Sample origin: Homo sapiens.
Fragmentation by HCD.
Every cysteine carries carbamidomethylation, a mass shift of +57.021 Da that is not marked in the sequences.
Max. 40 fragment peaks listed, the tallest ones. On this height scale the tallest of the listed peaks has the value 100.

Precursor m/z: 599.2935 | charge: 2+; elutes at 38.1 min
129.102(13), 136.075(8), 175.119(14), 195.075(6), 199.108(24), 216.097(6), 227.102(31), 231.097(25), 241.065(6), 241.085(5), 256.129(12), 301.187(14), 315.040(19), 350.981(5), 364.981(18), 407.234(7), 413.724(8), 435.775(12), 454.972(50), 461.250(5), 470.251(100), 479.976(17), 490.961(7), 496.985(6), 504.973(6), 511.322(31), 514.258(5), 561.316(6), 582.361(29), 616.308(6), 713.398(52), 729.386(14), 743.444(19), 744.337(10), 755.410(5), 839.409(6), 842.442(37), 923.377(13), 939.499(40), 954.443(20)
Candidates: {"Q[+0.9840]EPEMAPLGPK": "99%"}
Mods: deamidation on Q1
Formula: C52H84N12O18S
Precursor mass error: -1.9 ppm
Explained intensity: 57%
Backbone bonds with an ion: 6 of 10
Taxon: Homo sapiens
Order taken from the database: Q1-E2, P7-L8, G9-K11
Assignments: y9(2+) (470.251) | y7 (713.398) | y9 (939.499) | y8 (842.442) | y5 (511.322) | int EP (227.102) | y6 (582.361) | a2 (231.097) | int EP-CO (199.108) | y3 (301.187) | y1-H2O (129.102) | b2-H2O (241.085) | y9-H2O(2+) (461.250)